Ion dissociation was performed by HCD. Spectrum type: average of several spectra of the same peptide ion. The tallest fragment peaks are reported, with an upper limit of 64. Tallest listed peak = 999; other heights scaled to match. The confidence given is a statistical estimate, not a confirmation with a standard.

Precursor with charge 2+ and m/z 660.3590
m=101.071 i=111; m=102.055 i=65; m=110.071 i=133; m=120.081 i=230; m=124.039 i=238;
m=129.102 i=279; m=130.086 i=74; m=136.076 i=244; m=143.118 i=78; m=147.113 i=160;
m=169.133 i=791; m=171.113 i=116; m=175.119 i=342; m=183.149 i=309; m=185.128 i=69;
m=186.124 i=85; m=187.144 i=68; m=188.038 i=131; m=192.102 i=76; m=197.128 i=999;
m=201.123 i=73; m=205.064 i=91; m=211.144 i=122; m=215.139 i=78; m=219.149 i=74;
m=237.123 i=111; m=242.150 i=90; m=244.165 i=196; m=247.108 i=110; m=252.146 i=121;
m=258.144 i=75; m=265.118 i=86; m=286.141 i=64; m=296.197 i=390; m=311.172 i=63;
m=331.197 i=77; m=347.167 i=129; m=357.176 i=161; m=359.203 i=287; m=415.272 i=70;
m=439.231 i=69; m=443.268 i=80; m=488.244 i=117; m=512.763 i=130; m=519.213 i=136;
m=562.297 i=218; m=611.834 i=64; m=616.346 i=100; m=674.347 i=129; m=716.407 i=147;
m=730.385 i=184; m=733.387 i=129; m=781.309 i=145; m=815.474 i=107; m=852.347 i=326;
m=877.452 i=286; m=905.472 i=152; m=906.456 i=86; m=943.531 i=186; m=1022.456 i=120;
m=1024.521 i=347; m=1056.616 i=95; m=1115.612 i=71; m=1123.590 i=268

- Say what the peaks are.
    197.13 b2
  169.13 a2
  296.20 b3
  1024.52 y8
  175.12 y1
  359.20 y3
  877.45 y7
  1123.59 y9
  120.08 immonium F
  562.30 y9^2
  730.39 y6
  512.76 y8^2
  488.24 y4
  616.35 y5
  443.27 b4
  258.14 int. KE
  415.27 a4
  439.23 y7^2
  102.06 immonium E
  611.83 y10^2

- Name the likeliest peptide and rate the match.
  PVVFFNKEPSR
Posterior probability: 0.99

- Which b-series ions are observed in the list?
  b2, b3 and b4.

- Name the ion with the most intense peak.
  The identity of the m/z 197.128 peak is b2: the first 2 residues (PV), charge 1+.